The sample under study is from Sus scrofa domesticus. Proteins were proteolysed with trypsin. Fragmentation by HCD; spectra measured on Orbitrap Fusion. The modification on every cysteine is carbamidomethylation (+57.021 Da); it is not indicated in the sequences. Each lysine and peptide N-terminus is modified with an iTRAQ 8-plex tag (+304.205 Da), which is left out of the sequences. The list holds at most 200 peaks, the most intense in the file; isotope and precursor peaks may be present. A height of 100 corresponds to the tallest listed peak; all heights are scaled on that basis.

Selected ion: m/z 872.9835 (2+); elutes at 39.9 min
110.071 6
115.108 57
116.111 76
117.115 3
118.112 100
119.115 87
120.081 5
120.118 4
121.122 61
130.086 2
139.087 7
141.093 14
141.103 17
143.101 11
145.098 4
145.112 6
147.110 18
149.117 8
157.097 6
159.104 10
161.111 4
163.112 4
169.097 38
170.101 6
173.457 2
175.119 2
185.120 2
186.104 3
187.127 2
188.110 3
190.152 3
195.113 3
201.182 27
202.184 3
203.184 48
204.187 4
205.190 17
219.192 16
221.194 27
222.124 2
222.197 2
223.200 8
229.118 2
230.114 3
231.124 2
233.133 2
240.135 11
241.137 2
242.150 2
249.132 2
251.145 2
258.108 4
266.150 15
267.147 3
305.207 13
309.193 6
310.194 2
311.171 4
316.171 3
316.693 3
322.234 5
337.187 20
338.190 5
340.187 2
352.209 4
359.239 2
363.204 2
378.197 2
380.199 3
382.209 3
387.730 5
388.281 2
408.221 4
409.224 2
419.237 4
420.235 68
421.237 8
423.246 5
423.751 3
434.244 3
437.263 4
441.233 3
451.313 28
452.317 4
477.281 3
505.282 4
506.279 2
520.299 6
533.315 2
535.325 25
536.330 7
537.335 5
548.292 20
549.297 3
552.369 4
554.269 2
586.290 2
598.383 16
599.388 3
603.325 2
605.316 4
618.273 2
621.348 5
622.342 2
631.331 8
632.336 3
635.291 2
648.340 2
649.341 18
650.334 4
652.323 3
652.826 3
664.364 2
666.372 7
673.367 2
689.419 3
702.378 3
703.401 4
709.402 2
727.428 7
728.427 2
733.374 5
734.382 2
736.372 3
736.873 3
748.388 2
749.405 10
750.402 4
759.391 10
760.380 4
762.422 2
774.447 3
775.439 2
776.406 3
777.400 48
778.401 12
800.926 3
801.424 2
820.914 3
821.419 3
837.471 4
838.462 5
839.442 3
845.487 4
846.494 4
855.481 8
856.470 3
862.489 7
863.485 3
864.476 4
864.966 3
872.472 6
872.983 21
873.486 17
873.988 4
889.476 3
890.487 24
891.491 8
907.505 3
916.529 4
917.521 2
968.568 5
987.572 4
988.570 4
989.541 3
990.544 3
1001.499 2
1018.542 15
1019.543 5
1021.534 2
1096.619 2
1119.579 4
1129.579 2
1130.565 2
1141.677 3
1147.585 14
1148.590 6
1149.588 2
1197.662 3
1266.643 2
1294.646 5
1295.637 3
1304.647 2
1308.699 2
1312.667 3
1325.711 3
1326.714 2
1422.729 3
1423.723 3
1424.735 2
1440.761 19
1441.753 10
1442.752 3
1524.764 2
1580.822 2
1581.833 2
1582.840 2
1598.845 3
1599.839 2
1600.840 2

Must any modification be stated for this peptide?
No, there is none to report.

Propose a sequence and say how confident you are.
  DQTQIQEFK (99%)

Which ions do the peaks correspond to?
451.31 is y1 +K | 598.38 is y2 +F | 727.43 is y3 +E | 855.48 is y4 +Q | 968.57 is y5 +I | 1096.62 is y6 +Q | 1197.66 is y7 +T | 1325.71 is y8 +Q | 420.24 is b1 +D | 548.29 is b2 +Q | 649.34 is b3 +T | 777.40 is b4 +Q | 890.49 is b5 +I | 1018.54 is b6 +Q | 1147.59 is b7 +E | 1294.65 is b8 +F | 709.40 is y3-H2O | 837.47 is y4-H2O | 838.46 is y4-NH3 | 419.24 is y4-H2O^2 | 1308.70 is y8-NH3 | 631.33 is b3-H2O | 759.39 is b4-H2O | 760.38 is b4-NH3 | 1001.50 is b6-NH3 | 1129.58 is b7-H2O | 1130.57 is b7-NH3 | 520.30 is a2 | 621.35 is a3 | 749.41 is a4 | 862.49 is a5 | 990.54 is a6 | 864.48 is precursor-NH3^2 | 872.98 is precursor^2 | 115.11 is tag reporter | 116.11 is tag reporter | 117.12 is tag reporter | 118.11 is tag reporter | 119.12 is tag reporter | 120.12 is tag reporter | 121.12 is tag reporter | 421.24 is b1 M+1 | 452.32 is y1 M+1 | 549.30 is b2 M+1 | 599.39 is y2 M+1 | 632.34 is b3-H2O M+1 | 728.43 is y3 M+1 | 750.40 is a4 M+1 | 778.40 is b4 M+1 | 863.49 is a5 M+1 | 873.49 is precursor^2 M+1 | 873.99 is precursor^2 M+2 | 891.49 is b5 M+1 | 1019.54 is b6 M+1 | 1148.59 is b7 M+1 | 1149.59 is b7 M+2 | 1326.71 is y8 M+1

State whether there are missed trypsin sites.
Zero.

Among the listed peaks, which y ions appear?
y1, y2, y3, y4, y5, y6, y7 and y8.

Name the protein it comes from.
Myosin light chain 11 (MYL11, A0A5G2RLS9), residues 63 to 71; number of other genes with the same peptide: 2.

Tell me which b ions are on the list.
b1, b2, b3, b4, b5, b6, b7 and b8.